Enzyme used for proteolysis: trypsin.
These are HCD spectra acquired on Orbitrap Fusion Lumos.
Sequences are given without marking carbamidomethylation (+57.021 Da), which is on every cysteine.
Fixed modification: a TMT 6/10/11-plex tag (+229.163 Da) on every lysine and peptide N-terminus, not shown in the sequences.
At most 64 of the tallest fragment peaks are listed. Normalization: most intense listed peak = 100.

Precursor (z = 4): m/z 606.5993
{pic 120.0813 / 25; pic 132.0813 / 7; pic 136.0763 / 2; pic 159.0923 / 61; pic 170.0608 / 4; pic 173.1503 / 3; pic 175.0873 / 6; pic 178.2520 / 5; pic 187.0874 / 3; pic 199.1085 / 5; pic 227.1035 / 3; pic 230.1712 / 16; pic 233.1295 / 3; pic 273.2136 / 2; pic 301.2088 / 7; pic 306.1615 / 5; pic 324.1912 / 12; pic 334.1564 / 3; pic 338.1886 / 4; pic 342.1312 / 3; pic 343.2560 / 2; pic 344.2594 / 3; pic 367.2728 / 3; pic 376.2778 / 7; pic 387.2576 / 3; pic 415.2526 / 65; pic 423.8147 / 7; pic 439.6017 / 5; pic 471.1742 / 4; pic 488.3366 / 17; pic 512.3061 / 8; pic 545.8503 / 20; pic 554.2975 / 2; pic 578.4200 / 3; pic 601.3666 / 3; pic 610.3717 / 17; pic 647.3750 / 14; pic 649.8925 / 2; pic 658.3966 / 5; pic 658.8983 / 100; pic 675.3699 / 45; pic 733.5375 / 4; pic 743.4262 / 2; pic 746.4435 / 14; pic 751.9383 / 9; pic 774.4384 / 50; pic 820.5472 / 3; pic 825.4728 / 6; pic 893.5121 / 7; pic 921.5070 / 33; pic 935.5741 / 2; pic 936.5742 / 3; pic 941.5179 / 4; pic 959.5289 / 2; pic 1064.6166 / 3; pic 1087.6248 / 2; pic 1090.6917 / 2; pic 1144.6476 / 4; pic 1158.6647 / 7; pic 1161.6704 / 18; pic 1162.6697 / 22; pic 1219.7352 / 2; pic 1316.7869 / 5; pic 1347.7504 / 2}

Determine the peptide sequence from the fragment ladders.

Precursor record: m/z 606.5993 | charge 4+ | neutral mass 2422.368 Da.

From the C-terminus, the y series, with water plus one proton (19.018) as its origin:
y1 376.2778: +357.2600 = K(+229.16)
y2 733.5375: +357.2597 = K(+229.16)
y(n) 1090.6917: +357.1542 = a stretch that the mass alone does not identify
y(n) 1219.7352: +129.0435 = E
y(n) 1316.7869: +97.0517 = P
MH+ exceeds the last y ion by 1106.59, corresponding to a stretch that the mass alone does not identify

Start at 1.007 (a proton) and follow the b series from the N-terminus:
b1 301.2088: +300.2015 = A with the terminal +229.16
b2 415.2526: +114.0438 = N
b3 512.3061: +97.0535 = P
b4 675.3699: +163.0638 = Y
b5 774.4384: +99.0685 = V
b6 921.5070: +147.0686 = F

Joining the ladders at b 921.5070 and y 1316.7869: 186.09 = W

Reading, N- to C-terminus: ANPYVFWPE(357.1542 Da)KK (unresolved stretches are given as masses).

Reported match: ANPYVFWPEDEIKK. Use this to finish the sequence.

- DEI: calculated 357.154, observed 357.1542
Its calculated mass is 2422.351 Da, and the precursor gives 2422.368.

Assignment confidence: confident, 99%
Marked peaks:
120.0813	Imm-F
136.0763	Imm-Y
159.0923	Imm-W
199.1085	internal PE-CO
227.1035	internal PE
230.1712	tag ion
273.2136	a1
301.2088	b1
306.1615	internal FW-CO
334.1564	internal FW
342.1312	internal PED
367.2728	y2^2
376.2778	y1
387.2576	a2
415.2526	b2
423.8147	y3^2
439.6017	y7^3
471.1742	internal PEDE
488.3366	y4^2
512.3061	b3
545.8503	y5^2
601.3666	y6-H2O^2
610.3717	y6^2
647.3750	a4
649.8925	y7-H2O^2
658.8983	y7^2
675.3699	b4
733.5375	y2
743.4262	y8-NH3^2
746.4435	a5
751.9383	y8^2
774.4384	b5
825.4728	y9^2
893.5121	a6
921.5070	b6
941.5179	internal PEDEIK
1090.6917	y5
1219.7352	y6
1316.7869	y7